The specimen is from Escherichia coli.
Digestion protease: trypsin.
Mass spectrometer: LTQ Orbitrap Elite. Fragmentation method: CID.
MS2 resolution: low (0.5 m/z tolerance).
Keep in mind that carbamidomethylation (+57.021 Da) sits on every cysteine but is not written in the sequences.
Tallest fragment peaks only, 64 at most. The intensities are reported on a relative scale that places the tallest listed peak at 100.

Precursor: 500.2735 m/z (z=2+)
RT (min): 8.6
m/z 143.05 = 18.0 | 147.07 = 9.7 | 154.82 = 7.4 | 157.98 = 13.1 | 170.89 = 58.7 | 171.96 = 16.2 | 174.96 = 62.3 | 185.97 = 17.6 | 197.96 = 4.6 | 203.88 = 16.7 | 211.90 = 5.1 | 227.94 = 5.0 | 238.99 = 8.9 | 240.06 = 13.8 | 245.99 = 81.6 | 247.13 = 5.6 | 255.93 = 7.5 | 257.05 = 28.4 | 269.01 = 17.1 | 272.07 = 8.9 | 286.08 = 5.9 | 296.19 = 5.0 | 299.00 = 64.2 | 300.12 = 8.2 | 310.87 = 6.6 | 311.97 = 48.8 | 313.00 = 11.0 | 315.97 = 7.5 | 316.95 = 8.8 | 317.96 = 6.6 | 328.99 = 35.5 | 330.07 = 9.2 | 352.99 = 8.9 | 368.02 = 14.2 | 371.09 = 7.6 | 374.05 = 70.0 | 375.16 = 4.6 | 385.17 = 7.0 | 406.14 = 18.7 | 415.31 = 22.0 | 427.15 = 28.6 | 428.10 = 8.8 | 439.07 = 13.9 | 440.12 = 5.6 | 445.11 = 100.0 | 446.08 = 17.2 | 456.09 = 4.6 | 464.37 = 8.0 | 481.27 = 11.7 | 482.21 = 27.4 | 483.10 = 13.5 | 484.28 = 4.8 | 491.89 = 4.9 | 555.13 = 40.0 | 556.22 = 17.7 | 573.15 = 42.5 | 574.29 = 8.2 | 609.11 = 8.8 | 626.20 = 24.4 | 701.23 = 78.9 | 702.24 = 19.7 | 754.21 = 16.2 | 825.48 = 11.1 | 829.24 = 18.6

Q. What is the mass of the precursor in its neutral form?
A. Neutral mass = 2 × (m/z − 1.00728) = 998.532 Da.

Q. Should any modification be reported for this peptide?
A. None.

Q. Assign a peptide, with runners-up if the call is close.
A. AVQQQAQAR
Confidence in the match: near certain

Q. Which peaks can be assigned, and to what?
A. 143.05 a2 | 157.98 y1-NH3 | 170.89 b2 | 174.96 y1 | 227.94 y2-H2O | 245.99 y2 | 299.00 b3 | 374.05 y3 | 375.16 y3 13C | 415.31 y7(2+) | 427.15 b4 | 445.11 y4 | 446.08 y4 13C | 555.13 b5 | 556.22 b5 13C | 573.15 y5 | 574.29 y5 13C | 609.11 b6-NH3 | 626.20 b6 | 701.23 y6 | 702.24 y6 13C | 754.21 b7 | 829.24 y7

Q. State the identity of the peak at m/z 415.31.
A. At m/z 415.31 the ion is y7(2+), which denotes the last 7 residues (QQQAQAR), charge 2+.

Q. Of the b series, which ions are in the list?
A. b2, b3, b4, b5, b6 and b7.

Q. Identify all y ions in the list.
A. y1, y2, y3, y4, y5, y6 and y7.